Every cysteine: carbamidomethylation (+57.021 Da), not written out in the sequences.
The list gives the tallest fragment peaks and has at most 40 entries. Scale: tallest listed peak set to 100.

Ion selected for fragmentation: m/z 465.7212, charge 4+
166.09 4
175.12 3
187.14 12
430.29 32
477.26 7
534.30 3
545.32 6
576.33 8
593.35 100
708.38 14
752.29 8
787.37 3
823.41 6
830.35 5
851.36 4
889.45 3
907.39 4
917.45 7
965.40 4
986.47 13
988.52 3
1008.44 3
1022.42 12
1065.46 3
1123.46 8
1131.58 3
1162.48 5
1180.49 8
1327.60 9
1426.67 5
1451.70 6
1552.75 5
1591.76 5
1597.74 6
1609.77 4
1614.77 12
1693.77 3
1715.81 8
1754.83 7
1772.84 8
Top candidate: SGTGNVSRDYDDVRRY
Chance of being right: 90%
Modified residues: none
Chemical formula: C76H118N26O29
Mass error: -0.1 ppm
Bond coverage: 7 of 15
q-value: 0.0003
Organism: Caenorhabditis elegans
Residues the ladder does not order: G4-D9, V13-Y16
Assigned peaks: 477.26 -> y3-NH3 | 576.33 -> y4-NH3 | 593.35 -> y4 | 708.38 -> y5 | 823.41 -> y6 | 986.47 -> y7 | 1327.60 -> y10-NH3 | 1426.67 -> y11-NH3 | 1597.74 -> y13-NH3 | 1614.77 -> y13 | 1715.81 -> y14 | 1754.83 -> y15-H2O | 1772.84 -> y15

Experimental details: The sample comes from Caenorhabditis elegans. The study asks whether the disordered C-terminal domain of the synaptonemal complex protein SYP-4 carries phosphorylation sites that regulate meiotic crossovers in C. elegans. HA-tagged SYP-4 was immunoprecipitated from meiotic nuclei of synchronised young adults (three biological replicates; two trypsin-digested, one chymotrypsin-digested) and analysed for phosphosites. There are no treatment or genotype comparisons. Experimental condition: strain: syp-4::ha(ie29); gfp::cosa-1(meIs8); genotype: HA-tagged SYP-4, GFP-tagged COSA-1; material: meiotic nuclei from germline; time: young adult (48 hours after L1); medium: peptone-enriched nematode growth medium with E. coli OP50; treatment: bait: anti-HA antibody (SYP-4::HA); extract: anti-HA immunoprecipitation, in-gel digestion. The protein sample was treated with chymotrypsin for digestion.